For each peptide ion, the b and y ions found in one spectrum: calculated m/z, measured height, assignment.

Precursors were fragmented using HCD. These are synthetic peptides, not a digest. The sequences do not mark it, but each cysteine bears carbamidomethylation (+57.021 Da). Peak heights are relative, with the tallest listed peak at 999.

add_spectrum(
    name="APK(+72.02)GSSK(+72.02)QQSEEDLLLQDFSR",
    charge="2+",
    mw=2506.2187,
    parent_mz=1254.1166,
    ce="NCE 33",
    mz=np.array([169.097, 175.119, 262.151, 369.213, 409.219, 426.235, 513.267, 524.246, 600.299, 652.305, 765.389, 800.415, 878.473, 928.468, 928.473, 991.557, 1056.532, 1106.584, 1218.598, 1235.627, 1364.669, 1451.701, 1579.760, 1707.818, 1994.967]),
    relInt=np.array([47, 191, 129, 999, 528, 214, 160, 586, 63, 619, 762, 115, 502, 193, 193, 480, 117, 321, 245, 274, 251, 653, 355, 274, 142]),
    assignment=["b2", "y1", "y2", "b3", "y3", "b4", "b5", "y4", "b6", "y5", "y6", "b7", "y7", "b16(2+)", "b8", "y8", "b9", "y9", "y20(2+)", "y10", "y11", "y12", "y13", "y14", "y16"]
)

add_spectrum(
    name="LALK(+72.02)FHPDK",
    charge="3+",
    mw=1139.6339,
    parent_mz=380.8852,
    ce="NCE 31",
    mz=np.array([147.113, 180.100, 185.128, 248.629, 262.140, 298.213, 322.164, 323.202, 359.193, 391.732, 422.222, 478.764, 496.251, 498.329, 514.282, 643.320, 782.456, 843.436, 956.520]),
    relInt=np.array([350, 22, 461, 5, 148, 31, 24, 7, 999, 3, 296, 495, 142, 6, 255, 425, 2, 599, 2]),
    assignment=["y1", "y3(2+)", "b2", "y4(2+)", "y2", "b3", "y5(2+)", "b5(2+)", "y3", "b6(2+)", "y6(2+)", "y7(2+)", "y4", "b4", "y8(2+)", "y5", "b6", "y6", "y7"]
)

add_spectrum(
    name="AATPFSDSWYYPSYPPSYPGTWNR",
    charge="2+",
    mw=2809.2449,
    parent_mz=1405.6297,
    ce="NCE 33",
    mz=np.array([175.119, 289.162, 730.363, 893.426, 1077.511, 1174.564, 1337.627, 1521.712, 1684.775, 1847.839]),
    relInt=np.array([179, 51, 279, 65, 86, 999, 94, 734, 194, 86]),
    assignment=["y1", "y2", "y6", "y7", "y9", "y10", "y11", "y13", "y14", "y15"]
)

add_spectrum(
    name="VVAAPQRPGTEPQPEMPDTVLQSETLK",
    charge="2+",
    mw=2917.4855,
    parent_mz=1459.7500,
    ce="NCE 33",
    mz=np.array([147.113, 199.144, 260.197, 270.181, 341.218, 361.245, 490.287, 577.319, 705.378, 722.431, 818.462, 844.925, 1018.578, 1106.595, 1230.658, 1331.707, 1361.698, 1557.802, 1587.793, 1688.842, 1812.905, 1900.922]),
    relInt=np.array([374, 369, 181, 638, 233, 615, 293, 999, 460, 609, 604, 84, 425, 851, 498, 898, 352, 403, 167, 499, 138, 131]),
    assignment=["y1", "b2", "y2", "b3", "b4", "y3", "y4", "y5", "y6", "b7", "y7", "b16(2+)", "y9", "b11", "y11", "b13", "y12", "b15", "y14", "b16", "y16", "b18"]
)

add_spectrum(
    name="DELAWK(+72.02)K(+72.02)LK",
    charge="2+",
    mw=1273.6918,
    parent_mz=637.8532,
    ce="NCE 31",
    mz=np.array([147.113, 245.077, 260.197, 358.161, 408.200, 423.758, 459.276, 460.313, 515.818, 615.277, 660.429, 815.393, 846.508, 917.545, 1030.630]),
    relInt=np.array([328, 999, 144, 319, 31, 87, 29, 377, 38, 7, 317, 59, 435, 812, 146]),
    assignment=["y1", "b2", "y2", "b3", "b6(2+)", "y5(2+)", "y6(2+)", "y3", "y7(2+)", "b5", "y4", "b6", "y5", "y6", "y7"]
)

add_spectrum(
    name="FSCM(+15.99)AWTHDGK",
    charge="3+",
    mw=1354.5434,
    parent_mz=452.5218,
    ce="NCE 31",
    mz=np.array([147.113, 204.134, 228.614, 235.108, 279.138, 319.161, 372.177, 407.696, 456.220, 481.213, 557.268, 605.226, 743.347, 814.384, 961.420]),
    relInt=np.array([808, 856, 84, 612, 250, 451, 341, 101, 542, 197, 999, 43, 459, 511, 181]),
    assignment=["y1", "y2", "y4(2+)", "b2", "y5(2+)", "y3", "y6(2+)", "y7(2+)", "y4", "y8(2+)", "y5", "b10(2+)", "y6", "y7", "y8"]
)

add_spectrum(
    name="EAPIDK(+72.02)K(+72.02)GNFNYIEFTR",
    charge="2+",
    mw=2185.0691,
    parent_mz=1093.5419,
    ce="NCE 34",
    mz=np.array([175.119, 201.087, 276.167, 298.140, 423.235, 552.278, 665.362, 828.425, 942.468, 1089.536, 1203.579, 1260.601, 1460.717, 1660.833, 1775.860]),
    relInt=np.array([665, 77, 118, 92, 313, 260, 164, 128, 208, 206, 139, 999, 500, 171, 115]),
    assignment=["y1", "b2", "y2", "b3", "y3", "y4", "y5", "y6", "y7", "y8", "y9", "y10", "y11", "y12", "y13"]
)

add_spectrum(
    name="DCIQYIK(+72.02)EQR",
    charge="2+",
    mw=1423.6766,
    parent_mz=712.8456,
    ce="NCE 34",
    mz=np.array([175.119, 303.178, 373.214, 432.220, 632.336, 745.420, 908.484, 1036.542, 1149.626]),
    relInt=np.array([242, 228, 17, 194, 503, 521, 999, 979, 359]),
    assignment=["y1", "y2", "y5(2+)", "y3", "y4", "y5", "y6", "y7", "y8"]
)

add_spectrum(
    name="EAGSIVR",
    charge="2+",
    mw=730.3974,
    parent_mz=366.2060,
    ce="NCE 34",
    mz=np.array([175.119, 201.087, 258.108, 274.187, 387.271]),
    relInt=np.array([999, 167, 7, 8, 8]),
    assignment=["y1", "b2", "b3", "y2", "y3"]
)

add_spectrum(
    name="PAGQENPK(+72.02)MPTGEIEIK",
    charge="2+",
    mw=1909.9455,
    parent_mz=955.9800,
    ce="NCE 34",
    mz=np.array([147.113, 169.097, 226.119, 260.197, 354.177, 389.239, 483.220, 502.324, 597.263, 631.366, 657.852, 688.388, 694.315, 789.435, 886.488, 894.432, 1017.529, 1025.472, 1217.645, 1314.697, 1409.637, 1428.740, 1557.783, 1651.763, 1742.863]),
    relInt=np.array([195, 146, 276, 202, 285, 72, 358, 140, 368, 22, 84, 124, 67, 42, 999, 189, 371, 252, 95, 791, 63, 120, 61, 28, 43]),
    assignment=["y1", "b2", "b3", "y2", "b4", "y3", "b5", "y4", "b6", "y5", "y11(2+)", "y6", "b7", "y7", "y8", "b8", "y9", "b9", "y10", "y11", "b13", "y12", "y13", "b15", "y15"]
)

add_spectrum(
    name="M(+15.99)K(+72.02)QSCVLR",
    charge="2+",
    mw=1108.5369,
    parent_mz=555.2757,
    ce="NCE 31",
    mz=np.array([175.119, 288.203, 317.671, 348.159, 381.700, 387.271, 476.217, 481.758, 563.249, 723.280, 962.509]),
    relInt=np.array([999, 462, 19, 914, 44, 412, 267, 5, 13, 15, 15]),
    assignment=["y1", "y2", "y5(2+)", "b2", "y6(2+)", "y3", "b3", "y7(2+)", "b4", "b5", "y7"]
)

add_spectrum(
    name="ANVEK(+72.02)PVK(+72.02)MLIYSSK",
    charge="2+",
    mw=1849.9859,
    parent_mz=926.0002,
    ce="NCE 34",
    mz=np.array([147.113, 186.087, 234.145, 285.156, 321.177, 414.198, 484.240, 597.324, 614.314, 619.347, 710.408, 841.449, 1041.565, 1140.633, 1237.686, 1437.802, 1566.845]),
    relInt=np.array([179, 739, 107, 364, 160, 180, 342, 203, 95, 76, 127, 160, 193, 66, 999, 142, 40]),
    assignment=["y1", "b2", "y2", "b3", "y3", "b4", "y4", "y5", "b5", "y10(2+)", "y6", "y7", "y8", "y9", "y10", "y11", "y12"]
)

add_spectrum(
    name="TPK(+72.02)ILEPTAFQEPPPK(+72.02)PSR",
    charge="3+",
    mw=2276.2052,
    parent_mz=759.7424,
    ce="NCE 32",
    mz=np.array([175.119, 180.106, 199.108, 280.164, 328.690, 359.204, 377.216, 377.721, 425.743, 426.247, 554.293, 585.824, 656.373, 714.374, 753.425, 754.435, 762.396, 850.478, 851.487, 952.535, 979.521, 1008.538, 1023.572, 1040.060, 1170.641, 1621.847]),
    relInt=np.array([541, 15, 217, 82, 65, 306, 390, 259, 353, 604, 101, 119, 242, 259, 404, 384, 51, 999, 572, 6, 89, 150, 266, 7, 146, 11]),
    assignment=["y1", "y3(2+)", "b2", "y4(2+)", "y5(2+)", "y3", "y6(2+)", "b6(2+)", "y7(2+)", "b7(2+)", "y9(2+)", "b10(2+)", "y5", "b12(2+)", "y6", "b6", "y13(2+)", "y7", "b7", "b8", "y8", "b17(2+)", "b9", "y17(2+)", "b10", "b14"]
)